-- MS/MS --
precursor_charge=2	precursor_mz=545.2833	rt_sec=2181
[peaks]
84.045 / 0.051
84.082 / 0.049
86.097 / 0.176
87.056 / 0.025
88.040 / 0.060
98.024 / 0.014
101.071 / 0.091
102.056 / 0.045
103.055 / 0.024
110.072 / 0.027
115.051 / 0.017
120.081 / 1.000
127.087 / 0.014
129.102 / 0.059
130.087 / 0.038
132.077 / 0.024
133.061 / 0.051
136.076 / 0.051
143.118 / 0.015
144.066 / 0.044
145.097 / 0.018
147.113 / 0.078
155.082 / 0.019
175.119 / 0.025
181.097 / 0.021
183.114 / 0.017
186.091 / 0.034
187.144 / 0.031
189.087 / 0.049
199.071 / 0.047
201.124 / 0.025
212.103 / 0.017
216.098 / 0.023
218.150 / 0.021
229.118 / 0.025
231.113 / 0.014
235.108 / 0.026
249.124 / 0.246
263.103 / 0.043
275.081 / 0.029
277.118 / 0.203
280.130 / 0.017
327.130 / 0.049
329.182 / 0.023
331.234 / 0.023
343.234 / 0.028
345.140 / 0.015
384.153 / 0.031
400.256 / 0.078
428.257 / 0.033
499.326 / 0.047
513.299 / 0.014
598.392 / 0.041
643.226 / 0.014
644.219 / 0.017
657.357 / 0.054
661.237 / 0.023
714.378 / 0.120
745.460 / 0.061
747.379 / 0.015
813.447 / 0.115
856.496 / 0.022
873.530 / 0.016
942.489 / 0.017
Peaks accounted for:
mz,ion
120.081,Imm-F
249.124,a2
277.118,b2
86.097,Imm-L/I
714.378,y7
813.447,y8
147.113,y1
88.040,Imm-D
129.102,y1-H2O
657.357,y6
84.045,Imm-E-H2O
327.130,PND internal
84.082,Imm-K-NH3
102.056,Imm-E
130.087,y1-NH3
384.153,GPND internal
229.118,EV internal
201.124,y2-NH3
87.056,Imm-N
331.234,y3
329.182,y6^2
218.150,y2
155.082,GP internal
942.489,y9
212.103,PN internal
127.087,GP-CO internal
Possible sequences:
* FEVGPNDLAK [99%]
PTMs: none
Formula: C49H76N12O16
Cleavages seen: 7 of 9
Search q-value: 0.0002
Neutral mass: 1088.552 Da
Order not shown by the fragments: P5-D7

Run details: The proteins had been digested by trypsin. Fragmentation = HCD.